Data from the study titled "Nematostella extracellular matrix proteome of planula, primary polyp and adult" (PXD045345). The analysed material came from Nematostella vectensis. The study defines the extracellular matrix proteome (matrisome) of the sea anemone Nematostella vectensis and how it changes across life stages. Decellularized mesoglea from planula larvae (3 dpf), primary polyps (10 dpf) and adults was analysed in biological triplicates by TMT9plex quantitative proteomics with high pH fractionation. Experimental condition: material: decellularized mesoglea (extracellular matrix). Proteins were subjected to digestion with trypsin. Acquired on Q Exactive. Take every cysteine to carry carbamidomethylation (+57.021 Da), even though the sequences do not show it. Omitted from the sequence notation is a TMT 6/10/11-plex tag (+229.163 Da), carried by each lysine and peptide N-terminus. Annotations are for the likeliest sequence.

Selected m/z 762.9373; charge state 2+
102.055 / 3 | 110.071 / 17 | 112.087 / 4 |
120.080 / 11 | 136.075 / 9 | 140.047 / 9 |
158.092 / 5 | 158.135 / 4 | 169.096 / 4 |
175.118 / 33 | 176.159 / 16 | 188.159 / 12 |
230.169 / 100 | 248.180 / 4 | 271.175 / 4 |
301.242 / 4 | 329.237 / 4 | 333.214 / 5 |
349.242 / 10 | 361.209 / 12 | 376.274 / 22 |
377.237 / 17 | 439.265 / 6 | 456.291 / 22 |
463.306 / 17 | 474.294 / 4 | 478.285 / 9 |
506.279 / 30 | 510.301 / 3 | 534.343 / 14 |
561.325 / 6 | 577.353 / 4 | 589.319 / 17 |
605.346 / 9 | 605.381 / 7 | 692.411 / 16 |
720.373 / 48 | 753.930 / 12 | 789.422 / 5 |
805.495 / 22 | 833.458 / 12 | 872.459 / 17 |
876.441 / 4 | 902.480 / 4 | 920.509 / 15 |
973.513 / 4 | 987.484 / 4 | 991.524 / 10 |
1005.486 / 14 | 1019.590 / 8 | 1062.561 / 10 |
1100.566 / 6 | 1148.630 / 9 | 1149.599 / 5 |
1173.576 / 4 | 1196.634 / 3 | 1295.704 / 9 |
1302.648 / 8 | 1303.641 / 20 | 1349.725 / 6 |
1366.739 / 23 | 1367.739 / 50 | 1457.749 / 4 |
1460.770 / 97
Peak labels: y1 376.274, y2 463.306, y3 534.343, y4 605.381, y5 692.411, y6 805.495, y8 1019.590, y8++ 510.301, y9 1148.630, b1 377.237, b2 506.279, b3 605.346, b4 720.373, b5 833.458, b7 991.524, b8 1062.561, b9 1149.599, b6-H2O 902.480, b7-H2O 973.513, a1 349.242, a2 478.285, a3 577.353, p-H2O++ 753.930, immonium E 102.055, immonium F 120.080, tag ion 230.169
Interpretation: FEVDLSAASK
Match confidence: high, 99%
Lower-ranked matches: none close
Chemical formula: C63[13C]8H115N13[15N]2O21
Calculated monoisotopic mass: 1523.8601 Da
Precursor error: -0.0 ppm
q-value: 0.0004
Protein: Mic1 domain-containing protein (NEMVEDRAFT_v1g86197, A7RLZ3)
Organism: Nematostella vectensis
Order not shown by the fragments: none